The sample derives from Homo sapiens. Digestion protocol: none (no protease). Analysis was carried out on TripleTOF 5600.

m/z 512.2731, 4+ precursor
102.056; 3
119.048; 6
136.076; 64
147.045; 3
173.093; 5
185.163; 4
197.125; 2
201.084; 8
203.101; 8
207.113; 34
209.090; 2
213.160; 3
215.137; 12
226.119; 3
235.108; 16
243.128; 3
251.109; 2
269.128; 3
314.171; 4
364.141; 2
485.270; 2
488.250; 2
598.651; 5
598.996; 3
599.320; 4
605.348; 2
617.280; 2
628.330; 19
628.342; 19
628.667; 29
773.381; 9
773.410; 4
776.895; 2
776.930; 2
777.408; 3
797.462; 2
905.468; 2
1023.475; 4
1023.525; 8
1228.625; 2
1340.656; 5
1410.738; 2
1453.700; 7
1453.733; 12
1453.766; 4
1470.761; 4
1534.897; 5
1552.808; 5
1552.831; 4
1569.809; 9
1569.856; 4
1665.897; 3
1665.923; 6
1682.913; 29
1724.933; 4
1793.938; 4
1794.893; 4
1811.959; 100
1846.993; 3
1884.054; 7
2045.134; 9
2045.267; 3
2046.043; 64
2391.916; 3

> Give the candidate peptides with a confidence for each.
YAELVLERALDREREPS - firm

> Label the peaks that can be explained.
{"1811.959": "y15", "2046.043": "parent", "136.076": "Imm-Y", "207.113": "a2", "1682.913": "y14", "628.342": "y16^3+", "235.108": "b2", "1453.733": "y12-NH3", "773.381": "y6", "1023.525": "parent^2+", "203.101": "y2", "1552.808": "y13-NH3", "1340.656": "y11-NH3", "1569.856": "y13", "1793.938": "y15-H2O", "1470.761": "y12", "314.171": "AEL internal", "185.163": "LV-CO internal", "1665.897": "y14-NH3", "213.160": "LV internal", "102.056": "Imm-E", "617.280": "y5", "776.895": "y13-NH3^2+", "1228.625": "y10", "488.250": "y4"}